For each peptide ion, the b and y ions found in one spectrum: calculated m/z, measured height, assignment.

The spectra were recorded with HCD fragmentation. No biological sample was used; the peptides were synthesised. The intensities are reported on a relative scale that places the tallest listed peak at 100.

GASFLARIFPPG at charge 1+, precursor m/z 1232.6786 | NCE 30
173.09 26 y2
270.14 100 y3
417.21 25 y4
476.25 22 b5
547.29 35 b6
703.39 84 b7
816.47 39 b8
963.54 85 b9
1175.66 17 y11

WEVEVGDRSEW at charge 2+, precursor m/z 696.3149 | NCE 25
205.10 17 y1
316.13 91 b2
334.14 1 y2
415.20 23 b3
421.17 1 y3
529.75 1 b9(2+)
538.75 7 y9(2+)
544.24 23 b4
577.27 6 y4
594.27 12 b10(2+)
643.31 12 b5
692.30 8 y5
700.33 1 b6
749.32 80 y6
815.36 1 b7
848.39 50 y7
971.46 3 b8
977.43 64 y8
1058.49 5 b9
1076.50 100 y9
1187.53 23 b10
1205.54 18 y10

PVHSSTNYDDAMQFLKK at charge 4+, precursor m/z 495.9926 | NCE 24
147.11 9 y1
167.60 2 b3(2+)
211.11 9 b4(2+)
254.63 16 b5(2+)
268.18 3 y4(2+)
275.21 9 y2
305.15 8 b6(2+)
332.21 7 y5(2+)
334.19 15 b3
362.17 33 b7(2+)
388.29 7 y3
397.73 9 y6(2+)
420.21 16 y10(3+)
421.22 7 b4
433.25 28 y7(2+)
443.71 8 b8(2+)
458.22 4 y11(3+)
490.77 45 y8(2+)
501.22 16 b9(2+)
508.25 8 b5
535.36 26 y4
548.28 100 y9(2+)
558.73 37 b10(2+)
594.25 22 b11(2+)
595.61 5 y15(3+)
609.30 12 b6
628.64 8 y16(3+)
629.81 96 y10(2+)
659.77 4 b12(2+)
663.42 25 y5
686.83 62 y11(2+)
723.34 36 b7
723.80 3 b13(2+)
737.36 25 y12(2+)
780.87 6 y13(2+)
794.46 12 y6
797.34 1 b14(2+)
824.39 1 y14(2+)
865.50 6 y7
980.52 4 y8
1095.55 5 y9
1116.46 1 b10
1187.50 3 b11

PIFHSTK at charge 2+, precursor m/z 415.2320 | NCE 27
147.11 13 y1
211.14 29 b2
248.16 4 y2
291.66 1 b5(2+)
310.16 1 y5(2+)
335.19 21 y3
358.21 4 b3
366.71 4 y6(2+)
472.25 17 y4
495.27 4 b4
582.30 2 b5
619.32 100 y5
683.35 3 b6
732.40 40 y6

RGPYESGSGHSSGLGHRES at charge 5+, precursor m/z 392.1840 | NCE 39
106.05 1 y1
214.13 100 b2
264.63 11 y4(2+)
293.14 9 y5(2+)
311.18 13 b3
349.68 2 y6(2+)
356.17 2 y10(3+)
375.18 2 y11(3+)
378.19 2 y7(2+)
391.19 12 y3
404.19 1 y12(3+)
421.71 2 y8(2+)
423.20 2 y13(3+)
465.23 3 y9(2+)
474.25 30 b4
528.25 10 y4
533.75 2 y10(2+)
562.27 1 y11(2+)
585.27 33 y5
603.29 4 b5
605.78 1 y12(2+)
634.29 1 y13(2+)
698.36 2 y6
755.38 6 y7
842.41 9 y8
929.44 12 y9

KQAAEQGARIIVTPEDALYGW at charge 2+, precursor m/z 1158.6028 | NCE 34
205.10 31 y1
257.16 10 b2
262.12 42 y2
328.20 10 b3
399.24 7 b4
425.18 19 y3
527.29 6 b10(2+)
528.28 9 b5
538.27 5 y4
583.84 13 b11(2+)
633.37 24 b12(2+)
656.34 6 b6
683.89 41 b13(2+)
732.42 5 b14(2+)
784.39 3 b8
796.94 10 b15(2+)
854.45 82 b16(2+)
889.97 100 b17(2+)
940.50 12 b9
946.52 43 b18(2+)
950.43 13 y8
1028.05 15 b19(2+)
1051.47 4 y9
1053.58 9 b10
1056.56 4 b20(2+)
1166.66 20 b11
1265.73 33 b12
1366.78 29 b13

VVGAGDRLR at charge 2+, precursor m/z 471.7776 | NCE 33
175.12 100 y1
199.14 22 b2
256.17 11 b3
288.20 10 y2
372.71 24 y7(2+)
422.24 53 y8(2+)
444.30 24 y3
655.35 16 b7
744.41 50 y7
843.48 8 y8

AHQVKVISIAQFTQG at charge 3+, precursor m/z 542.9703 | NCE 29
204.10 56 y2
209.10 61 b2
305.15 11 y3
332.20 19 b6(2+)
337.16 27 b3
388.74 16 b7(2+)
432.26 13 b8(2+)
436.23 24 b4
488.80 29 b9(2+)
524.32 36 b10(2+)
564.33 11 b5
588.35 100 b11(2+)
596.34 4 y11(2+)
661.88 25 b12(2+)
663.39 15 b6
712.41 10 b13(2+)
776.48 13 b7
863.51 7 b8
976.59 7 b9
1047.63 15 b10
1175.69 9 b11

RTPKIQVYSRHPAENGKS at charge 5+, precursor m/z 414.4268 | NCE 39
106.05 39 y1
234.14 19 y2
242.15 25 b6(3+)
242.16 25 b4(2+)
258.16 78 b2
291.17 17 y3
298.70 31 b5(2+)
351.67 7 y7(2+)
355.21 9 b3
362.73 9 b6(2+)
405.21 11 y4
410.58 37 b10(3+)
412.26 7 b7(2+)
456.26 41 b11(3+)
483.30 100 b4
488.61 7 b12(3+)
493.79 3 b8(2+)
498.25 3 y9(2+)
512.29 8 b13(3+)
534.25 8 y5
596.39 10 b5
605.29 10 y6
615.36 77 b10(2+)
683.89 19 b11(2+)
702.34 3 y7
724.45 6 b6
1073.61 4 b9

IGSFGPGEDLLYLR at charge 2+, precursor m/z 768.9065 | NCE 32
171.11 20 b2
175.12 12 y1
258.14 27 b3
288.20 11 y2
405.21 2 b4
451.27 23 y3
462.23 2 b5
538.29 61 y9(2+)
564.35 16 y4
566.80 27 y10(2+)
616.31 1 b7
640.34 7 y11(2+)
677.43 27 y5
683.85 1 y12(2+)
712.36 1 y13(2+)
792.46 27 y6
860.38 1 b9
921.50 12 y7
973.46 1 b10
978.53 25 y8
1075.58 100 y9
1086.55 1 b11
1132.60 93 y10
1279.67 10 y11
1366.70 5 y12
1423.72 11 y13

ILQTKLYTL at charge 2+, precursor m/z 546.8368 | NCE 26
132.10 17 y1
227.18 58 b2
233.15 28 y2
349.23 1 b6(2+)
355.23 14 b3
396.21 3 y3
430.77 1 b7(2+)
433.75 15 y7(2+)
456.28 4 b4
481.29 11 b8(2+)
490.29 14 y8(2+)
509.30 2 y4
584.38 4 b5
637.39 12 y5
697.46 8 b6
738.44 46 y6
860.52 18 b7
866.50 100 y7
961.57 14 b8
979.58 21 y8